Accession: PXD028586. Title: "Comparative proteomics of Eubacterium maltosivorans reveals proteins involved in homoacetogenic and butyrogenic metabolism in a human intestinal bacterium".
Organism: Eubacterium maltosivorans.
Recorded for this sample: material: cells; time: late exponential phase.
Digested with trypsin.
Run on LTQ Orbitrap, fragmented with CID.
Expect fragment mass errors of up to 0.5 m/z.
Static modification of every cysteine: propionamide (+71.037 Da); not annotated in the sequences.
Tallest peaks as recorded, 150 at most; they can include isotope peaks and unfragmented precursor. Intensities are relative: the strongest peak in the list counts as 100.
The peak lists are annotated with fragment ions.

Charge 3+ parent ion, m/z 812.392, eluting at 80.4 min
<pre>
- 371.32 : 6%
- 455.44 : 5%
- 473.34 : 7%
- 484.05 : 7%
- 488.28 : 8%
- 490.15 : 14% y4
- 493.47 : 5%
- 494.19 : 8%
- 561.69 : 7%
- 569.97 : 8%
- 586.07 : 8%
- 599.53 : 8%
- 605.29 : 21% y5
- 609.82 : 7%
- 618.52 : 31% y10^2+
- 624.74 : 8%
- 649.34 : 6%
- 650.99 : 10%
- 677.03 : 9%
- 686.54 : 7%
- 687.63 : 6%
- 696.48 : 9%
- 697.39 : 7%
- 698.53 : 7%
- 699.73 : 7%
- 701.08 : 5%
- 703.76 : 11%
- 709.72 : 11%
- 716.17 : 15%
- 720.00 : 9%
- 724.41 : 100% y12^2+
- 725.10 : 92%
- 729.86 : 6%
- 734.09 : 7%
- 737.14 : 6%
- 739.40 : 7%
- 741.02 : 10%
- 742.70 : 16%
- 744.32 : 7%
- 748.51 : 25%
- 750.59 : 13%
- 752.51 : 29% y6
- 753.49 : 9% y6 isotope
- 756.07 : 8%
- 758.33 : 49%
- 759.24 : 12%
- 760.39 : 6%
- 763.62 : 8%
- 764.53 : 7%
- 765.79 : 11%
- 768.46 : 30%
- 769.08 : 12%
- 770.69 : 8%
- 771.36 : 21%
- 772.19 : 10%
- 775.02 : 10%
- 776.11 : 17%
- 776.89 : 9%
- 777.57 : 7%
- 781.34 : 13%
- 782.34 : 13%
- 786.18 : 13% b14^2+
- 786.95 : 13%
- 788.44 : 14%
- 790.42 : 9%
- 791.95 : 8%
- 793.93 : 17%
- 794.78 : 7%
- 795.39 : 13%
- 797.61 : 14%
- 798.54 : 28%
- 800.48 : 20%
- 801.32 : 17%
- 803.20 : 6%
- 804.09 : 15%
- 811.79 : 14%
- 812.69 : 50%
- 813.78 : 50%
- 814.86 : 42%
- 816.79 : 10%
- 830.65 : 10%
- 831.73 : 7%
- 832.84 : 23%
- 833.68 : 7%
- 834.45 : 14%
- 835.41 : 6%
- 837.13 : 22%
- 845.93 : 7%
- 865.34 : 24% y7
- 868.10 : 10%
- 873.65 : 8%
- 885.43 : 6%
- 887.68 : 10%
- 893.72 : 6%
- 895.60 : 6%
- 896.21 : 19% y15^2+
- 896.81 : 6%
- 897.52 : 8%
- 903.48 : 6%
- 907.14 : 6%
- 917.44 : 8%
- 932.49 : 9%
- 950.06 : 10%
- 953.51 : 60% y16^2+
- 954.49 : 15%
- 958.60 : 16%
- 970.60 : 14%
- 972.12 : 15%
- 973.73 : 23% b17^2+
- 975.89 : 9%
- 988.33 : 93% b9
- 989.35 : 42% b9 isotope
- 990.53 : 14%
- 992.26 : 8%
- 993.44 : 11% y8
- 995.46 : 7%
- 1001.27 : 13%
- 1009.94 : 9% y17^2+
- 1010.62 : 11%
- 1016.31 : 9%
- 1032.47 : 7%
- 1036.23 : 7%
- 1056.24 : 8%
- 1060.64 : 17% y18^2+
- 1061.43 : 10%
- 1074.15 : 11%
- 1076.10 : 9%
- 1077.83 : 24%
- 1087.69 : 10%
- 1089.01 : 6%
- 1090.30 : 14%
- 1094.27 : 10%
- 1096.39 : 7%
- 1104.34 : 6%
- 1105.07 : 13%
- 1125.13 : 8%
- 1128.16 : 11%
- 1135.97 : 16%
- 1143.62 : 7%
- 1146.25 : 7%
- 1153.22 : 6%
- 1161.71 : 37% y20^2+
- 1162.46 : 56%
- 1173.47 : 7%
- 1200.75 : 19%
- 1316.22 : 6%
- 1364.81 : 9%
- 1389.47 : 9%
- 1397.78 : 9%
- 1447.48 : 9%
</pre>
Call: IN(deam)STLDEVDPDNKQIFDQNTK
Probability correct: 0.95
Intensity explained: 25% | Protein match: Zinc ABC transporter substrate-binding protein (CPZ25_015310, A0A4P9CAK8) | Position in protein: 173-193 | Protein's organism: Eubacterium maltosivorans | Precursor neutral mass: 2434.154 Da | Order not shown by the fragments: N2-S3, E7-D9, P10-D11, N12-K13, Q18-K21